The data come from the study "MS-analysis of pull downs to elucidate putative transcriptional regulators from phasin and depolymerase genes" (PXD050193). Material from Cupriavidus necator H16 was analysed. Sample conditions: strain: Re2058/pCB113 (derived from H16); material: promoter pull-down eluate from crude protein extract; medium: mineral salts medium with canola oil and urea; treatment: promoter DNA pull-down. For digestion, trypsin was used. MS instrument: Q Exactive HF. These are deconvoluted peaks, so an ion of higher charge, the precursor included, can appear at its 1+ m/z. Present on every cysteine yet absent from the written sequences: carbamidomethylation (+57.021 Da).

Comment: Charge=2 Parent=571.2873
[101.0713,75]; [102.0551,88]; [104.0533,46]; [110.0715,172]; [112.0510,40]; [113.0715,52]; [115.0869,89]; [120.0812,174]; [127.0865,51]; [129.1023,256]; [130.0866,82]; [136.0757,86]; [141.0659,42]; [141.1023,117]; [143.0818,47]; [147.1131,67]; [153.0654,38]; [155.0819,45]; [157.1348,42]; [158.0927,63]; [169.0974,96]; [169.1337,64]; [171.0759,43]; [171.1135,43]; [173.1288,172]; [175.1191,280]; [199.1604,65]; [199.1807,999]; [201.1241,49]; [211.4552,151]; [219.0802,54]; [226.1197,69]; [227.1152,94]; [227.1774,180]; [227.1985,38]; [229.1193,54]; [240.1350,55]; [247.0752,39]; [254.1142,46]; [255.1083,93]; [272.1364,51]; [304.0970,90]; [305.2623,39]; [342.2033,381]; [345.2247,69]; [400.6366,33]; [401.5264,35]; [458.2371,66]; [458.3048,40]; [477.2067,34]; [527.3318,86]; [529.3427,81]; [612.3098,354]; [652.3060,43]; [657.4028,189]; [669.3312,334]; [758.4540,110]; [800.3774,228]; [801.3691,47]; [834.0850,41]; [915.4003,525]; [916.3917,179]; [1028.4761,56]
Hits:
#1 LIDMGPGPGER | almost certain, 99%
Chemical formula: C48H80N14O16S; Calculated mass: 1140.5597 Da; Error: +0.3 ppm; Explained intensity: 54%; Cleavages seen: 7 of 10; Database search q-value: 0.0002; Neutral mass: 1140.560 Da; Order not shown by the fragments: P6-G7, P8-E10
Assignments: 102.0551 immonium E, 104.0533 immonium M, 127.0865 internal GP-28, 155.0819 internal GP, 158.0927 y1-17, 175.1191 y1, 199.1807 a2, 201.1241 internal ID-28, 219.0802 internal DM-28, 227.1774 b2, 229.1193 internal ID, 247.0752 internal DM, 304.0970 internal DMG, 342.2033 b3, 458.2371 y4, 612.3098 y6, 652.3060 y7-17, 669.3312 y7, 800.3774 y8, 915.4003 y9, 1028.4761 y10